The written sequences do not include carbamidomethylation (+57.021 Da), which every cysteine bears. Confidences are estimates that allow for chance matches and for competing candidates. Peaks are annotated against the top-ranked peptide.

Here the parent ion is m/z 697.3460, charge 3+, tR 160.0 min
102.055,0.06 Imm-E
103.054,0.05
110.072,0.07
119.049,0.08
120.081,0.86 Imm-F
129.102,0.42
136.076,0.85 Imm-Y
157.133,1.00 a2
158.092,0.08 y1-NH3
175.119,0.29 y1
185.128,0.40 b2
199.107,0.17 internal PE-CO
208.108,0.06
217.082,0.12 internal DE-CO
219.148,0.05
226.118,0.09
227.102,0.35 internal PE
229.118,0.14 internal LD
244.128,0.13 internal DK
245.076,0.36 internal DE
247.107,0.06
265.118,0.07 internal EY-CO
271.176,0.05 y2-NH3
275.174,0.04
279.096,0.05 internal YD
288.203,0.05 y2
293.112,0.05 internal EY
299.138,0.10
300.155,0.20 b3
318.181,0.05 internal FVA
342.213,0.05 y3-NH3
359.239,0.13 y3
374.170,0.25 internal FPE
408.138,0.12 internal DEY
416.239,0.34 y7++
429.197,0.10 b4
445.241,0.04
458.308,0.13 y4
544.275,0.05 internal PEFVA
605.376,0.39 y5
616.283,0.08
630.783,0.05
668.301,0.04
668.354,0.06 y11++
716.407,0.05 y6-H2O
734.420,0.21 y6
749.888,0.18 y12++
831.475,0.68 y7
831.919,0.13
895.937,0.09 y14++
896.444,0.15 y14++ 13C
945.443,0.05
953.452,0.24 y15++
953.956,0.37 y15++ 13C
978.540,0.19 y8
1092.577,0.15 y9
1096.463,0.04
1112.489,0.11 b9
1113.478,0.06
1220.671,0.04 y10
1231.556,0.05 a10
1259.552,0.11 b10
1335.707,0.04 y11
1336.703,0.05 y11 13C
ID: ALDEYYDKNFPEFVALR [99%]
Error: +0.2 ppm | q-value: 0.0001 | Protein match: H(+)-transporting two-sector ATPase (bma-vha-13, A0A0J9XZN0) | Location: 458-474 | Taxon: Brugia malayi | Stretches of unproven order: A1-L2

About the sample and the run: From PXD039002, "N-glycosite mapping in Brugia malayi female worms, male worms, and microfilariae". Species of origin: Brugia malayi. Sample details: material: whole worms; time: adult male; treatment: PNGase F deglycosylation in 18O water; extract: total tryptic peptides (no enrichment). Proteins were subjected to digestion with trypsin. The mass spectrometer used for acquisition was Q Exactive.